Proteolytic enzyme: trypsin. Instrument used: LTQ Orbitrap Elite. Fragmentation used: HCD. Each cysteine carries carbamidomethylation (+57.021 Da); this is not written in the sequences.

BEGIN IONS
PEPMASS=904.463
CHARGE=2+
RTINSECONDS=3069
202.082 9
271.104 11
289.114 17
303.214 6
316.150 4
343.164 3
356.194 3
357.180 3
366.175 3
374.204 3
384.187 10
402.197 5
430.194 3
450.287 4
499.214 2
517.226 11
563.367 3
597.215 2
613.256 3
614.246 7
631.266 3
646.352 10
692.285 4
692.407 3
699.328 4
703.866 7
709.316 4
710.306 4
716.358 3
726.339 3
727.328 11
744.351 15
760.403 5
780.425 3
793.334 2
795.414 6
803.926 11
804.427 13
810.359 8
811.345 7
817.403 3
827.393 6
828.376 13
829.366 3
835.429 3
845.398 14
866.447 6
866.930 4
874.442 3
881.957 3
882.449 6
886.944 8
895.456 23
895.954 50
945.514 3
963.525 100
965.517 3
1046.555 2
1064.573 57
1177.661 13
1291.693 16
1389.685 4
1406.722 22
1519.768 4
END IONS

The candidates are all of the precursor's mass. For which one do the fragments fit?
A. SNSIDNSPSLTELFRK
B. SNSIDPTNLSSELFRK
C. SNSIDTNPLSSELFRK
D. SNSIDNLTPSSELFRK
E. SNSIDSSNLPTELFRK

Best fit: D
Totals of matched b and y ions: 16 for A, 15 for B, 15 for C, 20 for D and 14 for E.

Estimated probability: 0.99
Fragment assignments:
963.525	y8+
1064.573	y9+
895.954	parent-NH3++
895.456	parent-H2O++
1406.722	y12+
289.114	b3+
1291.693	y11+
744.351	b7+
845.398	b8+
1177.661	y10+
828.376	b8-NH3+
804.427	y14++ isotope
271.104	b3-H2O+
803.926	y14++
517.226	b5+
727.328	b7-NH3+
646.352	y11++
384.187	b4-H2O+
202.082	b2+
703.866	y12++
614.246	b6-NH3+
303.214	y2+
827.393	b8-H2O+
795.414	y14-NH3++
402.197	b4+
760.403	y13++
1389.685	y12-NH3+
316.150	int(SID)
450.287	y3+
374.204	a4+
563.367	y4+
613.256	b6-H2O+
716.358	a7+
631.266	b6+
945.514	y8-H2O+
430.194	int(NSID)
343.164	int(IDN)
817.403	a8+
726.339	b7-H2O+
692.407	y5+
499.214	b5-H2O+
1046.555	y9-H2O+